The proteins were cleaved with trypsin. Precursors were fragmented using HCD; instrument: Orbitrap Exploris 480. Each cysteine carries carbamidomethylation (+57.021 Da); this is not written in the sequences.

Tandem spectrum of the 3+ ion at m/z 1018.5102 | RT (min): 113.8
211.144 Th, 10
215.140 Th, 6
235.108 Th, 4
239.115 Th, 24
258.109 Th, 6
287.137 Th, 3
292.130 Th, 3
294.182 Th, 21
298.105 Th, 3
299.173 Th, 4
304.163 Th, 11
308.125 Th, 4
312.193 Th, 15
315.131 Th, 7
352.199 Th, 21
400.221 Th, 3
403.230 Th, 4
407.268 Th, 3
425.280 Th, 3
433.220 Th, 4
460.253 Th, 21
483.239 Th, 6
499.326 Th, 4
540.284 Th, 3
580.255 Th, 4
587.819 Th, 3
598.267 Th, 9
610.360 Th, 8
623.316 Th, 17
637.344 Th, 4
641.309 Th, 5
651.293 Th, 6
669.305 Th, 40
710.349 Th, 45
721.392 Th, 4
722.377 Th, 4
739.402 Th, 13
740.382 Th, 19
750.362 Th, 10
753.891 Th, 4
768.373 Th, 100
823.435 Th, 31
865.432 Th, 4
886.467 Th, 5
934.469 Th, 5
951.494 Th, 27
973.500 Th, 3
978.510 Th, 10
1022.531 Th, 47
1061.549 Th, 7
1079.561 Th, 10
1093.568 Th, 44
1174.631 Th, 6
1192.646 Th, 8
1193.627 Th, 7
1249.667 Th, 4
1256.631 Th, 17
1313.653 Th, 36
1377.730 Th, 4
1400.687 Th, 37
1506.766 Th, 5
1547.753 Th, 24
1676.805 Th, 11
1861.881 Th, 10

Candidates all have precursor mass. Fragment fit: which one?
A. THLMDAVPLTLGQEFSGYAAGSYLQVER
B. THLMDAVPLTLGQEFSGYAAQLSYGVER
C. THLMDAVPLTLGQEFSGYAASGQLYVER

B

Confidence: high, 99%
Interpreted peaks:
ion	m/z
y2	304.163
y3	403.230
y4	460.253
y5	623.316
y6	710.349
y7	823.435
y8	951.494
y9	1022.531
y10	1093.568
y11	1256.631
y12	1313.653
y13	1400.687
y14	1547.753
y15	1676.805
y17	1861.881
b2	239.115
b3	352.199
b4	483.239
b5	598.267
b6	669.305
b7	768.373
b8	865.432
b8^2	433.220
b9	978.510
b10	1079.561
b10^2	540.284
b11	1192.646
b12	1249.667
b13	1377.730
b14	1506.766
b14^2	753.891
y2-NH3	287.137
y8-NH3	934.469
b5-H2O	580.255
b6-H2O	651.293
b7-H2O	750.362
b10-H2O	1061.549
b11-H2O	1174.631
b11-H2O^2	587.819
a6	641.309
a7	740.382
internal-PL	211.144
internal-LT	215.140
internal-FS	235.108
internal-QE	258.109
internal-FSG	292.130
internal-PLT-H2O	294.182
internal-LGQ	299.173
internal-SGY	308.125
internal-PLT	312.193
internal-GQE	315.131
internal-TLGQ	400.221
internal-PLTL	425.280
internal-PLTLGQ	610.360